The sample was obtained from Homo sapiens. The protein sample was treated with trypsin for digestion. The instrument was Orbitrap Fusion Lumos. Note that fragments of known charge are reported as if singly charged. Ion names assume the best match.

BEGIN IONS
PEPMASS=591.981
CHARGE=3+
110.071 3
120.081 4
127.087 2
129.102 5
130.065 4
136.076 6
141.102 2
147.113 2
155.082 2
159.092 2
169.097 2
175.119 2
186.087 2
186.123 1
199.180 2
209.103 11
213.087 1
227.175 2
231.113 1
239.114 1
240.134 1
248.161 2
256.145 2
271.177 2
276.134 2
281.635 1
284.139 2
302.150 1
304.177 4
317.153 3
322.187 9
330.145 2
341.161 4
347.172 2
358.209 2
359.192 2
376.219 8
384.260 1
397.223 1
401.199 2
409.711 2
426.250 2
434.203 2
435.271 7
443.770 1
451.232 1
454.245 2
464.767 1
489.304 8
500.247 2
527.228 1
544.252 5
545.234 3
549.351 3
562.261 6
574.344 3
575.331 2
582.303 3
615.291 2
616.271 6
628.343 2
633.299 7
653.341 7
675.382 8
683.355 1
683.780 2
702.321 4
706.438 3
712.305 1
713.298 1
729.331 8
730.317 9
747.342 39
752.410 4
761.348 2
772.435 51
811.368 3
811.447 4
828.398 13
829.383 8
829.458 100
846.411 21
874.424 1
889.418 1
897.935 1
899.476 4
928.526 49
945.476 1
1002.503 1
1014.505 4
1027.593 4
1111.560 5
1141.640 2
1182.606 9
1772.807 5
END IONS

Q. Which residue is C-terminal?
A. Lysine, i.e. K.

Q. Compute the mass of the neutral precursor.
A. A neutral mass of 1772.921 Da follows from (m/z − 1.00728) × 3.

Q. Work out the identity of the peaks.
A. 120.081 -> F immonium | 127.087 -> GP-CO internal | 129.102 -> y1-H2O | 147.113 -> y1 | 155.082 -> GP internal | 159.092 -> W immonium | 186.087 -> AN internal | 248.161 -> y2 | 256.145 -> PW-CO internal | 276.134 -> b2 | 284.139 -> PW internal | 330.145 -> b3-NH3 | 341.161 -> GPW internal | 347.172 -> b3 | 358.209 -> y3-H2O | 359.192 -> y3-NH3 | 376.219 -> y3 | 397.223 -> PWI internal | 434.203 -> b4 | 454.245 -> GPWI internal | 464.767 -> y8++ | 489.304 -> y4 | 544.252 -> b5-H2O | 545.234 -> b5-NH3 | 562.261 -> b5 | 615.291 -> b6-H2O | 616.271 -> b6-NH3 | 633.299 -> b6 | 675.382 -> y5 | 729.331 -> b7-H2O | 730.317 -> b7-NH3 | 747.342 -> b7 | 772.435 -> y6 | 811.447 -> y7-H2O | 828.398 -> b8-H2O | 829.383 -> b8-NH3 | 829.458 -> y7 | 846.411 -> b8 | 928.526 -> y8 | 945.476 -> b9 | 1002.503 -> b10 | 1027.593 -> y9 | 1141.640 -> y10

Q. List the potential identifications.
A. QFASQANVVGPWIQTK
Posterior probability: 99%